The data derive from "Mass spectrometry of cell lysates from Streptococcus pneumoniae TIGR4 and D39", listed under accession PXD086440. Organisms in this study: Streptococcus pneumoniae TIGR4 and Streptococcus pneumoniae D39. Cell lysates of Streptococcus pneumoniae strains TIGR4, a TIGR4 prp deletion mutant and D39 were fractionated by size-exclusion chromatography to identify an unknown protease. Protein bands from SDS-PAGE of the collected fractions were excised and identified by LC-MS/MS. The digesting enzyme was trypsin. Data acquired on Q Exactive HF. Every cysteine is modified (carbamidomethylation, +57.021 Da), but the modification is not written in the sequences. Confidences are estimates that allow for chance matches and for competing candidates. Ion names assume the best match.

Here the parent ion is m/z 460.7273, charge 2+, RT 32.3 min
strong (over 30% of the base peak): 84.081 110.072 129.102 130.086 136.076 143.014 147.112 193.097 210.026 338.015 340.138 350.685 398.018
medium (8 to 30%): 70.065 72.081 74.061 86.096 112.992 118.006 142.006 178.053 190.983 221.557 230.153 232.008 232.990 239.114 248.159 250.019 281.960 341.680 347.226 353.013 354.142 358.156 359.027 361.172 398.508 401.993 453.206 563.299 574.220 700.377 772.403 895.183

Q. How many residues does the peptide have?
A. 8 residues long.

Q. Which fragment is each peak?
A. 147.11 (y(1) +K), 248.16 (y(2) +T), 347.23 (y(3) +V), 563.30 (y(5) +TD), 350.69 (y(6)^2+ +H), 574.22 (b(5)), 129.10 (y(1)-H2O), 130.09 (y(1)-NH3), 341.68 (y(6)-H2O^2+), 340.14 (b(3)-H2O), 193.10 (a(2)), 239.11 (internal-HT), 453.21 (internal-HTDV), 72.08 (Imm-V), 84.08 (Imm-K-NH3), 110.07 (Imm-H), 136.08 (Imm-Y)

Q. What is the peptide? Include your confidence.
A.
1) GYHTDVTK, 99%